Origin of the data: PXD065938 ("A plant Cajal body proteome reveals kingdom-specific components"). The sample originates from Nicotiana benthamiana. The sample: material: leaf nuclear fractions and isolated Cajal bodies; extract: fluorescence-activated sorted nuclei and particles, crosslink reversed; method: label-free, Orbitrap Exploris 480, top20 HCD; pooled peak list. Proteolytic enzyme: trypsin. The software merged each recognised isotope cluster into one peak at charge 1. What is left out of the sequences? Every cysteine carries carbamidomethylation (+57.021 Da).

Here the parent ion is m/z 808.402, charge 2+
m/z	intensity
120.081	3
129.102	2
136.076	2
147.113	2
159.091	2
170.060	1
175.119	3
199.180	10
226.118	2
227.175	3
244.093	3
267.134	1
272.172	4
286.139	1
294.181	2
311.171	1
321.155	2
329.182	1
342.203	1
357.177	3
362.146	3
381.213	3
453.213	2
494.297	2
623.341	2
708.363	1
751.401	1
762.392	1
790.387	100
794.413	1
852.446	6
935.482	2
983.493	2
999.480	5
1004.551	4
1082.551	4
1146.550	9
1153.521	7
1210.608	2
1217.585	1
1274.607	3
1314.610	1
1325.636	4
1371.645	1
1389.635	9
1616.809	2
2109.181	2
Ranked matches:
1. ILDGAFM(ox)TQELSFK - 0.99
Elemental formula: C73H114N16O23S
Theoretical neutral mass: 1614.7963 Da
Share of listed intensity explained: 36%
Cleavages seen: 12 of 13
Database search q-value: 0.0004
Measured neutral mass: 1614.789 Da
Identified fragments:
- F immonium, 120.081
- y1-H2O, 129.102
- y1, 147.113
- a2, 199.180
- b2, 227.175
- int(DGA), 244.093
- int(LDG), 286.139
- y2, 294.181
- b3, 342.203
- int(LDGA), 357.177
- y3, 381.213
- y4, 494.297
- y5, 623.341
- y6, 751.401
- y7, 852.446
- y8-CH4SO, 935.482
- y8, 999.480
- y9-CH4SO, 1082.551
- y9, 1146.550
- y11-CH4SO, 1210.608
- y10, 1217.585
- y11, 1274.607
- y12-CH4SO, 1325.636
- y12, 1389.635